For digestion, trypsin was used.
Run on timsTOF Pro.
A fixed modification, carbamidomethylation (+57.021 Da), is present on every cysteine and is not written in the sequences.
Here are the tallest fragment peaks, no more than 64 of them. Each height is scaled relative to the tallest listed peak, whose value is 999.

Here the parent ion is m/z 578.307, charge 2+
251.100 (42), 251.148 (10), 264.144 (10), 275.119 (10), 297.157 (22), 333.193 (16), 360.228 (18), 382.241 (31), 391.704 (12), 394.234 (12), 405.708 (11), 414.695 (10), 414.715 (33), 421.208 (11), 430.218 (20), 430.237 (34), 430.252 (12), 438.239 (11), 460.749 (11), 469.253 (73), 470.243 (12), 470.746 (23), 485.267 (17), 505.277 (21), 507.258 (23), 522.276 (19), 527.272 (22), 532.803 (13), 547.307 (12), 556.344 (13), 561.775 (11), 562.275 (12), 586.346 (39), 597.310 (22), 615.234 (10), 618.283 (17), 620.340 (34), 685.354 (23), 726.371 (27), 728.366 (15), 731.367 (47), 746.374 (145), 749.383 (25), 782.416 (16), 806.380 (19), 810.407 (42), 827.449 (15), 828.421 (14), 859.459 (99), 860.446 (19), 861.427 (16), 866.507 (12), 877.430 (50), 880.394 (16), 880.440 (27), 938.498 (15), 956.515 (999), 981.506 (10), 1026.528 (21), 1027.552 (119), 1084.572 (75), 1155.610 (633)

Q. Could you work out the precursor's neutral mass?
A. It is 1154.599 Da, since (m/z − 1.00728) × 2 gives that value.

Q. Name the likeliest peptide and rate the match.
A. AGAPLCRPWK (99%)

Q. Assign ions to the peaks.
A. 333.193: y2, 586.346: y4, 746.374: y5, 859.459: y6, 430.237: y6(2+), 956.515: y7, 1027.552: y8, 1084.572: y9, 297.157: b4, 726.371: b7, 470.243: y7-NH3(2+), 1155.610: prec, 810.407: int(PLCRPW)

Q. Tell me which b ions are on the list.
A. b4 and b7.

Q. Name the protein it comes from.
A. Glutathione hydrolase proenzyme (CCNA_00565, A0A0H3C5S0), residues 275 to 284.

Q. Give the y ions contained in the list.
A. y2, y4, y5, y6, y7, y8 and y9.